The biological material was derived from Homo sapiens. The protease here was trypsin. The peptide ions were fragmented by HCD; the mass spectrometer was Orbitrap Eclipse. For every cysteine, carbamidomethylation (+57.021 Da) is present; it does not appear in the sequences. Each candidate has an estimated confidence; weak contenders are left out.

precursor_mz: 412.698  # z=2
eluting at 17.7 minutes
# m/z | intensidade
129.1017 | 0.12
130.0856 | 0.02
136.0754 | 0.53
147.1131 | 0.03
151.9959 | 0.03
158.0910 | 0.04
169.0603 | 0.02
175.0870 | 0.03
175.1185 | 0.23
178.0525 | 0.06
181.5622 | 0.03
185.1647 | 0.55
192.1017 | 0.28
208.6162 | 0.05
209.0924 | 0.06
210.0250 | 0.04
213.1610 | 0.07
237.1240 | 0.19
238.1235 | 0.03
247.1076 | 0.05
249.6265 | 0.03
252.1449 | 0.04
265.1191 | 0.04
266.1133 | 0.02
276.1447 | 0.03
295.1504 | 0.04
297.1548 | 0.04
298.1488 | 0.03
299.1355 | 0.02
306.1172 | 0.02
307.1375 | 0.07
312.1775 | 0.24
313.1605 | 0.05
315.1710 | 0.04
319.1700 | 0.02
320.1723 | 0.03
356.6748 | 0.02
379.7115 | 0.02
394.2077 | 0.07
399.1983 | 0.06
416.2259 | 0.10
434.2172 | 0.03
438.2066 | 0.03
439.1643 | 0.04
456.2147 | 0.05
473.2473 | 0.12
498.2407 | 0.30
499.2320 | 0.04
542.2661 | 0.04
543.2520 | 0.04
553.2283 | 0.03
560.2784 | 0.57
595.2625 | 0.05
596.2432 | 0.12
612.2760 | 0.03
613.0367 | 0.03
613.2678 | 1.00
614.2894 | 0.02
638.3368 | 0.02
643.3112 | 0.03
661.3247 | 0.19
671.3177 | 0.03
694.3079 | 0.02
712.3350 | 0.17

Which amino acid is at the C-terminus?
Arginine (R)

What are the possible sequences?
1. YTSGPGSR (confidence 99%)

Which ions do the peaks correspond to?
136.0754 Imm-Y
158.0910 y1-NH3
175.1185 y1
208.6162 y4^2+
237.1240 y5^2+
247.1076 b2-H2O
265.1191 b2
299.1355 int(SGPG)
319.1700 y3
399.1983 y4-NH3
416.2259 y4
456.2147 y5-NH3
473.2473 y5
542.2661 y6-H2O
543.2520 y6-NH3
560.2784 y6
643.3112 y7-H2O
661.3247 y7